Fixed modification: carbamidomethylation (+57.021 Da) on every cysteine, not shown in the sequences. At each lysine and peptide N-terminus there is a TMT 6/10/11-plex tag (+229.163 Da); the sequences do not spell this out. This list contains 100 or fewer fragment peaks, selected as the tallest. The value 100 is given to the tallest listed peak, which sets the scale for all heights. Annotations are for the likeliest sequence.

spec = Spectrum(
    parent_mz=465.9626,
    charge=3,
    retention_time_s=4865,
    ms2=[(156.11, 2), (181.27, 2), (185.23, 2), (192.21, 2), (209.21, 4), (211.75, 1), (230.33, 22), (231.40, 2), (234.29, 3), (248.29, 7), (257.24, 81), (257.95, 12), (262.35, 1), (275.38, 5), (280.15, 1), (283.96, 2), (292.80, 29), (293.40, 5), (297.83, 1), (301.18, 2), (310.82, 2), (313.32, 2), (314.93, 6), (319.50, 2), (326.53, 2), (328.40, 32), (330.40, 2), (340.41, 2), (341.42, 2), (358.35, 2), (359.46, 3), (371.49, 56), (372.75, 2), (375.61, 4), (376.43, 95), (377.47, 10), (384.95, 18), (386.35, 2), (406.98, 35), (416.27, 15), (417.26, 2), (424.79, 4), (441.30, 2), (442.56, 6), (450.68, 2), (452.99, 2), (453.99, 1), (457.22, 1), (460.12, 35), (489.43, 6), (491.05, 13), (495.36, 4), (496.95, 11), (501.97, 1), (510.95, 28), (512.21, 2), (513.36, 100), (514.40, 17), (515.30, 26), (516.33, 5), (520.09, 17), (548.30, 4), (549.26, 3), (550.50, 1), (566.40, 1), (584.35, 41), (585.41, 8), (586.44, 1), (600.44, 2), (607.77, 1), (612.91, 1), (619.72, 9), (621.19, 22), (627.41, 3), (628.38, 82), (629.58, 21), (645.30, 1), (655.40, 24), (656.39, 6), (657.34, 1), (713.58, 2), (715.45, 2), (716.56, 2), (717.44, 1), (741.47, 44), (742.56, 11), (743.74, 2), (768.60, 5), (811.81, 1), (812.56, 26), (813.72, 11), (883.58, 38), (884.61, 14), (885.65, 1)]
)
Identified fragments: 376.43 -> y1; 513.36 -> y2; 584.35 -> y3; 292.80 -> y3²⁺; 655.40 -> y4; 328.40 -> y4²⁺; 768.60 -> y5; 384.95 -> y5²⁺; 441.30 -> y6²⁺; 491.05 -> y7²⁺; 548.30 -> y8²⁺; 301.18 -> b1; 416.27 -> b2; 515.30 -> b3; 628.38 -> b4; 741.47 -> b5; 371.49 -> b5²⁺; 812.56 -> b6; 406.98 -> b6²⁺; 883.58 -> b7; 510.95 -> b8²⁺; 358.35 -> y1-H2O; 495.36 -> y2-H2O; 257.24 -> y2²⁺ or y5³⁺; 460.12 -> parent-H2O³⁺; 377.47 -> y1 isotope; 417.26 -> b2 isotope; 514.40 -> y2 isotope; 516.33 -> b3 isotope; 585.41 -> y3 isotope; 629.58 -> b4 isotope; 656.39 -> y4 isotope; 742.56 -> b5 isotope; 813.72 -> b6 isotope; 884.61 -> b7 isotope
Interpretation: ADVILAAHK
Estimated confidence: 99%
Monoisotopic mass: 1394.8651 Da; Intensity explained: 81%; Bond coverage: 8 of 8; From protein: ERBB-3 BINDING PROTEIN 1 (PAPYR_8289, A0ABQ8UAZ9); Location: 219-227; Organism: Paratrimastix pyriformis; Observed mass: 1394.866 Da; Order not fixed by the main ion series: none

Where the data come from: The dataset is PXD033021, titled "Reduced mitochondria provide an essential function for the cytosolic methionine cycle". Origin (species): Paratrimastix pyriformis. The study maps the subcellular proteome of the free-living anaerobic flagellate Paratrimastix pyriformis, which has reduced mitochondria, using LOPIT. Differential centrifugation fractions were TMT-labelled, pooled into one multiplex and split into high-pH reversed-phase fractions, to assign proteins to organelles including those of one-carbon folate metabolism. Digestion protease: trypsin. Acquisition details: instrument Orbitrap Fusion, fragmentation CID. Expect fragment mass errors of up to 0.5 m/z.